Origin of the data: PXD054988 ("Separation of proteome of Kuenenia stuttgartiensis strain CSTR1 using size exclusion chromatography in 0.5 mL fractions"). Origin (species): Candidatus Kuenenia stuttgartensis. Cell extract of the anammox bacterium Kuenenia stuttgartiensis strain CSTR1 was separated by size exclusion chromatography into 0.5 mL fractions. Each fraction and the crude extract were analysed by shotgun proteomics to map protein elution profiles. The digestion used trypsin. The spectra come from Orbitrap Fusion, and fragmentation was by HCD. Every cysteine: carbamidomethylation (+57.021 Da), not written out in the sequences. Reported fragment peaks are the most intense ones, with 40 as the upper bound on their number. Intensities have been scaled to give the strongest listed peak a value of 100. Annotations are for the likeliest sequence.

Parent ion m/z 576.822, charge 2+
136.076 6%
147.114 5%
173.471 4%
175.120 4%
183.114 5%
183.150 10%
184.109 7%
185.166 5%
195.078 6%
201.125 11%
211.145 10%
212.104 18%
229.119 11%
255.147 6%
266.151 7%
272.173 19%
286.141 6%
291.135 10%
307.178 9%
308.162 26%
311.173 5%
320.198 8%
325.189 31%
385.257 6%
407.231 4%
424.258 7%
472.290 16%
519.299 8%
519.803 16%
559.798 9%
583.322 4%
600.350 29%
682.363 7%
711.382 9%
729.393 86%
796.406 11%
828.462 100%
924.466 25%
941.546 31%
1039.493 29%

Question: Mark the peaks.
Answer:
y1 +R 175.12
y2 +P 272.17
y3 +L 385.26
y4 +S 472.29
y5 +Q 600.35
y6 +E 729.39
y7 +V 828.46
y8 +L 941.55
y9++ +P 519.80
b2 +NP 212.10
b3 +L 325.19
b4 +V 424.26
y2-NH3 255.15
y5-NH3 583.32
y6-H2O 711.38
b2-NH3 195.08
b3-H2O 307.18
b3-NH3 308.16
b4-NH3 407.23
a2 184.11
internal SL-H2O 183.11
internal PL-CO 183.15
internal SL 201.13
internal PL 211.15
internal VE 229.12

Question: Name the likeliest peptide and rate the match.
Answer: NPLVEQSLPR
Probability correct: 0.99
Close rivals: none

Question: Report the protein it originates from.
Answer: Putative methyl-accepting chemotaxis protein (KsCSTR_43730, A0A6G7GWM3, Kuenenia stuttgartiensis), residues 67 to 76; it is shared, with other genes numbering 1.

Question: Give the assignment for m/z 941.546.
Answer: That peak, m/z 941.546, is y8: the last 8 residues (LVEQSLPR), charge 1+.

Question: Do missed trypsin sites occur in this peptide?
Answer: No.